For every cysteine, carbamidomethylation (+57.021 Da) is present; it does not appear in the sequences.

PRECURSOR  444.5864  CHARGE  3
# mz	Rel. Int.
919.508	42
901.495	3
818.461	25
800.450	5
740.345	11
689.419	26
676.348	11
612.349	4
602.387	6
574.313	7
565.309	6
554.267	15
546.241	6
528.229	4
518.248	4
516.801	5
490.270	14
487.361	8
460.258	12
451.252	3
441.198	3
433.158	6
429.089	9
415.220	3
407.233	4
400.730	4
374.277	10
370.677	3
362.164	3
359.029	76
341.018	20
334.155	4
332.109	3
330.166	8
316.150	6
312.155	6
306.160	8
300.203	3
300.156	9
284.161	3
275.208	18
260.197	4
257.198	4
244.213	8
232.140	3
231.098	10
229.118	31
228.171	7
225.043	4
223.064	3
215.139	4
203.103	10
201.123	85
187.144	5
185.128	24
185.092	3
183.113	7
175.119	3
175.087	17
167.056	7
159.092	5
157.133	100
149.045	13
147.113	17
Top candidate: ALDLTESDIVKK
Confidence in the match: high, 99%
Intensity explained: 65%
Cleavages seen: 10 of 11
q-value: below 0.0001
Source protein: 60S acidic ribosomal protein P0 (EHI_090400, B1N2Z3)
Precursor neutral mass: 1330.737 Da
Residues whose order the peaks leave open: A1-L2
Fragment annotation: 147.113 (y1), 275.208 (y2), 374.277 (y3), 487.361 (y4), 602.387 (y5), 689.419 (y6), 818.461 (y7), 919.508 (y8), 460.258 (y8^2), 516.801 (y9^2), 574.313 (y10^2), 185.128 (b2), 300.156 (b3), 257.198 (y2-18), 800.450 (y7-18), 400.730 (y7-18^2), 901.495 (y8-18), 451.252 (y8-18^2), 565.309 (y10-18^2), 157.133 (a2), 187.144 (int. LT-28), 201.123 (int. LD-28), 203.103 (int. TE-28), 215.139 (int. LT), 228.171 (int. VK), 229.118 (int. LD), 231.098 (int. TE), 312.155 (int. DLT-18), 316.150 (int. SDI), 330.166 (int. DLT), 332.109 (int. ESD), 415.220 (int. SDIV), 433.158 (int. TESD)

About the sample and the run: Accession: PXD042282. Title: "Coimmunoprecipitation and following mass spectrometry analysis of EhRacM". Source organism: Entamoeba histolytica HM-1:IMSS. Digestion: trypsin. What were the spectra measured on? Orbitrap Fusion Lumos.